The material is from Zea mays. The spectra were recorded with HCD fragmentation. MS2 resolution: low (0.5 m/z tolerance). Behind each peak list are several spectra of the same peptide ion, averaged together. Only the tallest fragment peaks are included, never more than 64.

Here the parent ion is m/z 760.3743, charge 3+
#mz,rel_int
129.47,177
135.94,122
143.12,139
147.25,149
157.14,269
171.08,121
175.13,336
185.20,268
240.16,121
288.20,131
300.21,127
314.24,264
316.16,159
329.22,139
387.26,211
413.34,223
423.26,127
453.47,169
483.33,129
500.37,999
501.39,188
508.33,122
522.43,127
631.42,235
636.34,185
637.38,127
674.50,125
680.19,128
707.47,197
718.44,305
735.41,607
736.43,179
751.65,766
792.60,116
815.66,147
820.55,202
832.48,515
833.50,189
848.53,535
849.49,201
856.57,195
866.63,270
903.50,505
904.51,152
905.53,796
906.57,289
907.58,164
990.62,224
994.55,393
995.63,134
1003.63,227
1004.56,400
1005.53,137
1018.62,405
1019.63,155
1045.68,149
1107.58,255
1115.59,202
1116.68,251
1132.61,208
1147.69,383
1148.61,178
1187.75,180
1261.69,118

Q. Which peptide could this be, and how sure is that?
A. RGDGYSVIGLEQTANSMPLDR
ID confidence: secure, 99%

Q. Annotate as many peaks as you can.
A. 157.14 (y1-H2O) | 175.13 (y1) | 329.22 (b3) | 453.47 (b9++) | 483.33 (y4-NH3) | 500.37 (y4) | 501.39 (y4 13C) | 631.42 (y5) | 636.34 (b6) | 707.47 (a7 or y13-H2O++) | 718.44 (y6) | 735.41 (b7) | 736.43 (b7 13C) | 820.55 (a8) | 832.48 (y7) | 833.50 (y7 13C) | 848.53 (b8) | 849.49 (b8 13C) | 903.50 (y8) | 904.51 (y8 13C) | 905.53 (b9) | 906.57 (b9 13C) | 1004.56 (y9) | 1005.53 (y9 13C) | 1018.62 (b10) | 1019.63 (b10 13C) | 1115.59 (y10-NH3) | 1132.61 (y10) | 1147.69 (b11) | 1148.61 (b11 13C) | 1261.69 (y11)

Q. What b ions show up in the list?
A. b3, b6, b7, b8, b9, b10 and b11.

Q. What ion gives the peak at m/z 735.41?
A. Ion b7 is the peak at m/z 735.41: the first 7 residues (RGDGYSV), charge 1+.

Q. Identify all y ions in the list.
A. y1, y4, y5, y6, y7, y8, y9, y10 and y11.